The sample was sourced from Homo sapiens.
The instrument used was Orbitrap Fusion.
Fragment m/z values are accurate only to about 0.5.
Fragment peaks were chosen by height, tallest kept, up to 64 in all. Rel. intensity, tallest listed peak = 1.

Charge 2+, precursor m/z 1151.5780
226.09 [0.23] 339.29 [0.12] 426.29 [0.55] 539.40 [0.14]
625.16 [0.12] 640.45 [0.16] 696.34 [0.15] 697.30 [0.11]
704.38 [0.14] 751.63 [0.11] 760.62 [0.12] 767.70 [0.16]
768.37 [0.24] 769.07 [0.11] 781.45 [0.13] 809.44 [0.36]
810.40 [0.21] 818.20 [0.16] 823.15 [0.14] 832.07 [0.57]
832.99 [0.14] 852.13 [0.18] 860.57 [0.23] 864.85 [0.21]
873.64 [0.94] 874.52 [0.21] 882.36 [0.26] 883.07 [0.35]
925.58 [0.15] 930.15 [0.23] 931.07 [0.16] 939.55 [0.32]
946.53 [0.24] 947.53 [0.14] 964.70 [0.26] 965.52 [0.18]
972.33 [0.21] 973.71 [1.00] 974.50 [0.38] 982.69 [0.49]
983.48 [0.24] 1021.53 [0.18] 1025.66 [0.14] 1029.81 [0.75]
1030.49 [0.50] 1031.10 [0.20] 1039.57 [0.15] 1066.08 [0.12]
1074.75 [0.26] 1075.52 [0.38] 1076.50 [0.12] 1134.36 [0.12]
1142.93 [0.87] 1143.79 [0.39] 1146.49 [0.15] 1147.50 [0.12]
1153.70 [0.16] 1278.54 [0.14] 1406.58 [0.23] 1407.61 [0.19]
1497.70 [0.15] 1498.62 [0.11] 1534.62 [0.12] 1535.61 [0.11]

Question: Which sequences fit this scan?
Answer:
1. EDDR[+10.0083]VAIHEAMEQQTISIAK[+8.0142], 0.99

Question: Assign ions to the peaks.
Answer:
mz,ion
226.09,y2
339.29,y3
426.29,y4
539.40,y5
625.16,b5
640.45,y6
696.34,b6
768.37,y7
781.45,a7
809.44,b7
810.40,b7 M+1
832.07,b14^2
946.53,b8
947.53,b8 M+1
972.33,y17^2
982.69,b17^2
1025.66,y9
1029.81,y18^2
1074.75,b19^2
1075.52,b9
1076.50,b9 M+1
1142.93,p-18^2
1146.49,b10
1147.50,b10 M+1
1406.58,b12
1407.61,b12 M+1
1534.62,b13
1535.61,b13 M+1

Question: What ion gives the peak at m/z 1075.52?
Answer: The ion at m/z 1075.52 is b9, corresponding to the first 9 residues (EDDRVAIHE), charge 1+.